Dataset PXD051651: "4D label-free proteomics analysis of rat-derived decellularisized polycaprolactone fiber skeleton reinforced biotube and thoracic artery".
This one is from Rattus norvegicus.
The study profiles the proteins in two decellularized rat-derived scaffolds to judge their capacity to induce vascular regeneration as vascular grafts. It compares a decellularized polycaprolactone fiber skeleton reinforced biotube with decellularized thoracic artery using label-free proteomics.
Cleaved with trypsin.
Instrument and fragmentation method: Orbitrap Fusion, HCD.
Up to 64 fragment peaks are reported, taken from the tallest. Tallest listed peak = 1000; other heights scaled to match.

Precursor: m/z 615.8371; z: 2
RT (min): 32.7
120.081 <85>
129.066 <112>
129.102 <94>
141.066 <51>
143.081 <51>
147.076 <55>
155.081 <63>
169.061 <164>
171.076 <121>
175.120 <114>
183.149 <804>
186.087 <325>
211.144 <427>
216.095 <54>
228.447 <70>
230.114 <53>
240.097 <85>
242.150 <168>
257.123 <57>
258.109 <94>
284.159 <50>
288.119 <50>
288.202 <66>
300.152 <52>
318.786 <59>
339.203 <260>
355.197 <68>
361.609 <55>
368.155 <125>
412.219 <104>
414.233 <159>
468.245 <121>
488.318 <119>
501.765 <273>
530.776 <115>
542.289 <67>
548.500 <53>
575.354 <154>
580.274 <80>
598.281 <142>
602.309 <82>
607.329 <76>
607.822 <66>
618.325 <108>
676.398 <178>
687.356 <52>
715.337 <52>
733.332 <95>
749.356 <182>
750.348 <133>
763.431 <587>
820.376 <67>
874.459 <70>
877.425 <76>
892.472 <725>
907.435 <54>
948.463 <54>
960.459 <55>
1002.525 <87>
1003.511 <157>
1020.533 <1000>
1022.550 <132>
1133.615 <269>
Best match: PLQESTSSILR
Conf.: secure
Modified residues: none; Formula: C52H91N15O19; Precursor mass error: -1.6 ppm; Matched intensity: 61%; Cleavages seen: 9 of 10; Protein match: Sialic acid binding Ig like lectin 1 (Siglec1, A0ABK0M248); Taxon: Rattus norvegicus; Order taken from the database: S8-I9
Peak assignments:
ion	m/z
y1	175.120
y2	288.202
y4	488.318
y5	575.354
y6	676.398
y7	763.431
y8	892.472
y9	1020.533
y10	1133.615
b2	211.144
b3	339.203
b4	468.245
y8-18	874.459
y9-18	1002.525
y9-17	1003.511
y9-18^2	501.765
a2	183.149
precursor-17^2	607.329
int. QE-28	230.114
int. QE-18	240.097
int. LQ	242.150
int. QE	258.109